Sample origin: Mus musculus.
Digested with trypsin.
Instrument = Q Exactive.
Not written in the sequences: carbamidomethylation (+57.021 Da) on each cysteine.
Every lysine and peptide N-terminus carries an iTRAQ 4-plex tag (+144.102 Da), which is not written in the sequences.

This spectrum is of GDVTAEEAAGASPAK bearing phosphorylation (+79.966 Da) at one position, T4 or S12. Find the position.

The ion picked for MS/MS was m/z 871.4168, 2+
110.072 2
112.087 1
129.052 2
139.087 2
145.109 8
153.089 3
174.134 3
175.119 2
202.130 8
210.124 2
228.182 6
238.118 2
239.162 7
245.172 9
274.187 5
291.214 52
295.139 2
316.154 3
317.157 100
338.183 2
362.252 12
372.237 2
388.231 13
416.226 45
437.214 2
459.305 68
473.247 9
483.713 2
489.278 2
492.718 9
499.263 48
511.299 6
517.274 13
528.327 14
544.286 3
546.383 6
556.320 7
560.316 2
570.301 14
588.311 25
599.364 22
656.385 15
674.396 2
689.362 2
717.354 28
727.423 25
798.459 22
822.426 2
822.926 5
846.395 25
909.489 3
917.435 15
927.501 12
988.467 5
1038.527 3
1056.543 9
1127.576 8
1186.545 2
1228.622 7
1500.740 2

The modification sits at S12, so the peptide is GDVTAEEAAGAS[Phospho]PAK. b5 at 588.311, b6 at 717.354 and b7 at 846.395: consistent with S12, not with T4.

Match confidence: secure, 99%
Assignments: cleaved tag 145.109; a1 174.134; b1 202.130; y1-NH3 274.187; y1 291.214; b2 317.157; y2 362.252; a3 388.231; b3 416.226; y3 459.305; a4 489.278; b4-H2O 499.263; b4 517.274; y4-H3PO4 528.327; a5 560.316; b5-H2O 570.301; b5 588.311; y5-H3PO4 599.364; y6-H3PO4 656.385; a6 689.362; b6 717.354; y7-H3PO4 727.423; y8-H3PO4 798.459; p-H3PO4^2 822.426; b7 846.395; b8 917.435; y9-H3PO4 927.501; b9 988.467; y10-H3PO4 1056.543; y11-H3PO4 1127.576; y12-H3PO4 1228.622